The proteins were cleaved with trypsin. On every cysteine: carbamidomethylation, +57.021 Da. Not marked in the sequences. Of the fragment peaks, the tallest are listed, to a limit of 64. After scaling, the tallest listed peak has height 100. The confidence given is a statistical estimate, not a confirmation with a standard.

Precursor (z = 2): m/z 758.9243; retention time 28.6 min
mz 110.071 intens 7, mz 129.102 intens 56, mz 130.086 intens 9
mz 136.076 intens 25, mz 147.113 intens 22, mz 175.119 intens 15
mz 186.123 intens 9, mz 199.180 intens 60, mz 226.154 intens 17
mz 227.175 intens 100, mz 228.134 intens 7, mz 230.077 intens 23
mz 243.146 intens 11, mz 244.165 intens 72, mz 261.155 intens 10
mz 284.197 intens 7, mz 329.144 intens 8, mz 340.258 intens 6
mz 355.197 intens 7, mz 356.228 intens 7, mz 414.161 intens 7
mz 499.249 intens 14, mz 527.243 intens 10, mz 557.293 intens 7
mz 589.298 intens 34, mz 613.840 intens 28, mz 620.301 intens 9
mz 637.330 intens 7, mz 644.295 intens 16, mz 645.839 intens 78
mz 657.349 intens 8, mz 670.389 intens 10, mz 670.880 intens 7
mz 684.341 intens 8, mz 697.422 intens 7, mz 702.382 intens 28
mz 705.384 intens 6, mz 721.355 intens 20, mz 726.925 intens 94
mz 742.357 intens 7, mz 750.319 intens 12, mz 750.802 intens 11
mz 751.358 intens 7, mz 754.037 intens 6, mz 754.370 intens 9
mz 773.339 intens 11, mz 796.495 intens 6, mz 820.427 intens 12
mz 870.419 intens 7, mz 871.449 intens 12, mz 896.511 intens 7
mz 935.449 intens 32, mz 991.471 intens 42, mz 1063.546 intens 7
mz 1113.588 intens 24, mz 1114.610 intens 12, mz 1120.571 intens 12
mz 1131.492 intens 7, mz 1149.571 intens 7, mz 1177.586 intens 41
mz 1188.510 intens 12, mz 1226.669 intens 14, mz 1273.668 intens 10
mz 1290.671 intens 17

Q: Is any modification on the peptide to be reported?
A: Yes, the following: oxidation on M11.

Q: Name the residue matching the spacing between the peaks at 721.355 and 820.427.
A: The difference is 99.072, which corresponds to valine (V), residue mass 99.068.

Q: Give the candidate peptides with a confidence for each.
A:
1. ILIGGKDVTTM[+15.9949]QPK | 99%

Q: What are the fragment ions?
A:
| m/z | ion |
|---|---|
| 147.113 | y1 |
| 244.165 | y2 |
| 620.301 | y5 |
| 721.355 | y6 |
| 820.427 | y7 |
| 935.449 | y8 |
| 1063.546 | y9 |
| 1120.571 | y10 |
| 1177.586 | y11 |
| 589.298 | y11++ |
| 1290.671 | y12 |
| 645.839 | y12++ |
| 702.382 | y13++ |
| 227.175 | b2 |
| 340.258 | b3 |
| 697.422 | b7 |
| 796.495 | b8 |
| 129.102 | y1-H2O |
| 130.086 | y1-NH3 |
| 226.154 | y2-H2O |
| 355.197 | y3-NH3 |
| 871.449 | y8-CH4SO |
| 1113.588 | y11-CH4SO |
| 1226.669 | y12-CH4SO |
| 613.840 | y12-CH4SO++ |
| 637.330 | y12-NH3++ |
| 199.180 | a2 |
| 726.925 | precursor-CH4SO++ |
| 186.123 | internal GK |
| 228.134 | internal IGG |
| 243.146 | internal GGK |
| 284.197 | internal LIG |
| 356.228 | internal IGGK |